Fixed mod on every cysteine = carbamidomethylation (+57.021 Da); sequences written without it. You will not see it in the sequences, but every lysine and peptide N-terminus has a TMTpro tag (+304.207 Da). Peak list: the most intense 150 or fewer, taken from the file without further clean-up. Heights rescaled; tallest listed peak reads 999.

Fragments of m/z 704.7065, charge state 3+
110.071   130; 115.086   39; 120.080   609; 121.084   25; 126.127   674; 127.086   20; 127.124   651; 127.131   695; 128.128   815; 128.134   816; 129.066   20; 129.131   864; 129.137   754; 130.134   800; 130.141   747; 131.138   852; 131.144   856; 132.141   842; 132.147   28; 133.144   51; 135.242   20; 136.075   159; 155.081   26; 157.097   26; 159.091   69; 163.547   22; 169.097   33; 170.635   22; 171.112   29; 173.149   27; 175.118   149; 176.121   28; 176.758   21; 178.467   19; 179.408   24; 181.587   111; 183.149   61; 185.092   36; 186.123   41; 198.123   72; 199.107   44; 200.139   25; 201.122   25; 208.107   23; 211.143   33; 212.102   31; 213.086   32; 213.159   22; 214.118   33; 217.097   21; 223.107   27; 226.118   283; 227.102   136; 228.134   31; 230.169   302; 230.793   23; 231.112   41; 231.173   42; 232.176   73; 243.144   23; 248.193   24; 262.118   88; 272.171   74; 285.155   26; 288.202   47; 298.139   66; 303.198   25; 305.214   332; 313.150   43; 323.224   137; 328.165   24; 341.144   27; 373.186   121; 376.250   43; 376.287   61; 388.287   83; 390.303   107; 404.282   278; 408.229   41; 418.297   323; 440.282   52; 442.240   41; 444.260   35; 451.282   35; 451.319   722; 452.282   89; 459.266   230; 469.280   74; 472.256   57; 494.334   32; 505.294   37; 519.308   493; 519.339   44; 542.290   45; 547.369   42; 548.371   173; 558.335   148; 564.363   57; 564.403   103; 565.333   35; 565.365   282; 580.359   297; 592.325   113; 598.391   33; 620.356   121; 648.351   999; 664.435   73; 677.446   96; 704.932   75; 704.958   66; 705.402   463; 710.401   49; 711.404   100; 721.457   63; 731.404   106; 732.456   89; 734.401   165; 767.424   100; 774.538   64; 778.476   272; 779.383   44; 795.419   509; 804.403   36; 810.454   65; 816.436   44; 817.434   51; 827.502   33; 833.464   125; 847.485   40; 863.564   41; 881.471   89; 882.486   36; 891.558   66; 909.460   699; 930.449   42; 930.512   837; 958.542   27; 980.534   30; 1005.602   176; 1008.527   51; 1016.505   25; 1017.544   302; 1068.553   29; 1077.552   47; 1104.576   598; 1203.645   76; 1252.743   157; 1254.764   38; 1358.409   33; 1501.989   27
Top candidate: VDEFNVSSPQFVGNLR
Assignment confidence: 0.99
Modified residues: only the fixed ones | Molecular formula: C88[13C]7H147N23[15N]2O29 | Bonds covered: 13 of 15 | Organism: Mus musculus
What each peak is:
mz,ion
120.080,imm. F
121.084,imm. F M+1
126.127,reporter
127.124,reporter
127.131,reporter
128.128,reporter
128.134,reporter
129.131,reporter
129.137,reporter
130.134,reporter
130.141,reporter
131.138,reporter
131.144,reporter
132.141,reporter
132.147,reporter
133.144,reporter
157.097,internal VG
175.118,y1
176.121,y1 M+1
185.092,internal SP
186.123,internal NV-CO
198.123,internal PQ-CO
200.139,internal NL-CO
214.118,internal NV
226.118,internal PQ
228.134,internal NL
262.118,internal FN
285.155,internal GNL
288.202,y2
305.214,whole tag
313.150,internal SPQ
373.186,internal PQF
376.287,a1
404.282,b1
442.240,y4-NH3
459.266,y4
472.256,internal PQFV
519.308,b2
558.335,y5
620.356,a3
648.351,b3
767.424,a4
795.419,b4
816.436,y7-NH3
833.464,y7
881.471,a5
909.460,b5
930.512,y8
980.534,a6
1008.527,b6
1017.544,y9
1077.552,b7-H2O
1104.576,y10
1203.645,y11

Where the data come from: The sample material stems from Mus musculus. Proteolysis was carried out with trypsin. The data come from Orbitrap Fusion Lumos.